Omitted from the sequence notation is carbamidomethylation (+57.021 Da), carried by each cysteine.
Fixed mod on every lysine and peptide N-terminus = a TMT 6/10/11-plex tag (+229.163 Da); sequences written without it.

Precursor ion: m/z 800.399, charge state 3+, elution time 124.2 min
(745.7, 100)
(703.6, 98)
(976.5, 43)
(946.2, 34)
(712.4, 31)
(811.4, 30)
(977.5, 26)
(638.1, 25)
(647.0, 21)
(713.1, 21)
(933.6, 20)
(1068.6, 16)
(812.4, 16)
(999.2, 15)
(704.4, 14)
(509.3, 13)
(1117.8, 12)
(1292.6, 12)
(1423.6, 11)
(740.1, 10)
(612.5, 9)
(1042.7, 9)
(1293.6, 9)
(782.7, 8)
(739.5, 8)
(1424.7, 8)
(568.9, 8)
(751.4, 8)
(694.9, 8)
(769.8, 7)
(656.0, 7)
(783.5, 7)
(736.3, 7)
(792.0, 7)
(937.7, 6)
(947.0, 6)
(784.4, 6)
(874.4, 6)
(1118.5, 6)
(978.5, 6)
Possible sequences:
1. LEDGTEFDSSLPQNQPFVF: highly likely, 90%
PTMs: only the fixed ones
Monoisotopic mass: 2398.1532 Da
Matched intensity: 51%
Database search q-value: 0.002
Protein match: Peptidyl-prolyl cis-trans isomerase FKBP2 (FKBP2, P26885)
Measured neutral mass: 2398.175 Da
Peptide ends: one end was not made by the enzyme
Peak labels: b11-H2O 2+ 703.6; y8 976.5; b15 2+ 946.2; b11 2+ 712.4; y8 M+1 977.5; b10-H2O 2+ 647.0; y4 509.3; b18 2+ 1117.8; b10-H2O 1292.6; b11 1423.6; b9 2+ 612.5; b10-H2O M+1 1293.6; b11 M+1 1424.7; b8 2+ 568.9; y6 751.4; b10 2+ 656.0; b6 874.4; b8-H2O 1118.5

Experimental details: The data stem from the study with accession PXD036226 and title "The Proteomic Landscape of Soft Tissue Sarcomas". Sampled organism(s): Homo sapiens. Recorded for this sample: material: formalin-fixed paraffin-embedded tumour tissue; clinical group: soft tissue sarcoma; mixed: 10 sarcoma patient samples plus pooled reference; fraction: high-pH fraction 05. Protease for the digest: trypsin. The measurements used Orbitrap Fusion Lumos as the mass spectrometer and CID for fragmentation. MS2 resolution: low (0.5 m/z tolerance).